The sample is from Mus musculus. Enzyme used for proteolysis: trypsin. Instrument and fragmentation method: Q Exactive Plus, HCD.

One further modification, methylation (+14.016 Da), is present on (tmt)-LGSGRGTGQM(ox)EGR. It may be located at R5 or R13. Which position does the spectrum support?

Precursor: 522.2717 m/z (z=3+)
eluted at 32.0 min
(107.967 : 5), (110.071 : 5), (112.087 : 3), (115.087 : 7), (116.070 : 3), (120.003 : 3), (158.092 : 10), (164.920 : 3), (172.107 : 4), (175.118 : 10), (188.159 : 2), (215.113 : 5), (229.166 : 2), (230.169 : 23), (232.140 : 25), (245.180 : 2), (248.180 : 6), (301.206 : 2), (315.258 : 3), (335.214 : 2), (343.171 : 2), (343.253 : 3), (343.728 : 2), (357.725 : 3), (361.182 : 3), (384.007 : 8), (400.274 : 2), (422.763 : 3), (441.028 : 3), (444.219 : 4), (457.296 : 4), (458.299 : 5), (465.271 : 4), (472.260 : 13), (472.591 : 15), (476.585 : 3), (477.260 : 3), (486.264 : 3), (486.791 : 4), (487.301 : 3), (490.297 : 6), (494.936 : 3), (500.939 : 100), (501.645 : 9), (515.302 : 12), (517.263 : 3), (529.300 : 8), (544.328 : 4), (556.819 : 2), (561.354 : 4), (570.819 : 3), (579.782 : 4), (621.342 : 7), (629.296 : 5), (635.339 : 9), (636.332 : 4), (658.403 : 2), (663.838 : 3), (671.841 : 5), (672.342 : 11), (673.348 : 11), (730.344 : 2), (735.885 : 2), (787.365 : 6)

R5, not R13, is consistent with y1 at 175.118, y2 at 232.140 and b9++ at 529.300. With the modification at R5, the peptide reads (tmt)-LGSGR(me)GTGQM(ox)EGR.

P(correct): 0.90
Fragment annotation:
- 500.939: precursor-CH4SO+++
- 232.140: y2
- 230.169: intact tag
- 175.118: y1
- 158.092: y1-NH3
- 529.300: b9++
- 787.365: y8-CH4SO
- 629.296: y6-CH4SO
- 215.113: y2-NH3
- 544.328: b4
- 444.219: y4-CH4SO
- 465.271: b8++
- 361.182: y3
- 343.253: b1
- 487.301: b3
- 315.258: a1
- 357.725: b5++
- 112.087: immonium R-NH3
- 730.344: y7-CH4SO
- 400.274: b2
- 343.171: y3-H2O